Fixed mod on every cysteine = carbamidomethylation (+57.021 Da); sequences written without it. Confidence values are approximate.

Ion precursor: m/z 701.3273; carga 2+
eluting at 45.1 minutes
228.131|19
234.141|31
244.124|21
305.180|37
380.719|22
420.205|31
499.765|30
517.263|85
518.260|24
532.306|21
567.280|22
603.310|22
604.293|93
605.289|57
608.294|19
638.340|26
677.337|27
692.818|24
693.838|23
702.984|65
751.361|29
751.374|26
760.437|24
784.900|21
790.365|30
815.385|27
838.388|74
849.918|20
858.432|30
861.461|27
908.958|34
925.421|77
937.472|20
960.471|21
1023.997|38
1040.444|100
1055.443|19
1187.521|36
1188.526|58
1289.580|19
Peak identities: 305.180 y3 +TGK; 420.205 y4 +N[+0.9840]; 517.263 y5 +P; 604.293 y6 +S; 751.361 y7 +F; 838.388 y8 +S; 925.421 y9 +S; 1040.444 y10 +D; 1187.521 y11 +F; 692.818 precursor-NH3²⁺
Plausible peptides:
1) LTFDSSFSPN[+0.9840]TGK (confidence 99%)
PTMs: deamidation on N10 | Molecular formula: C62H92N14O23 | Calculated mass: 1400.6460 Da | Source protein: Non-selective voltage-gated ion channel VDAC1 (VDAC1, P21796) | Protein positions: 97-109 | Protein's organism: Homo sapiens | Precursor neutral mass: 1400.640 Da

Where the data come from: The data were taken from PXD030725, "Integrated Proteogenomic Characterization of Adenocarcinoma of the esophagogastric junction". The sample comes from Homo sapiens. Tissue ground under liquid nitrogen, lysed, TCA precipitated, trypsin digested; phosphopeptides enriched by IMAC; nanoElute reversed-phase gradient, timsTOF Pro in PASEF mode. Sample details: material: esophagogastric junction tissue. The proteins underwent trypsin digestion.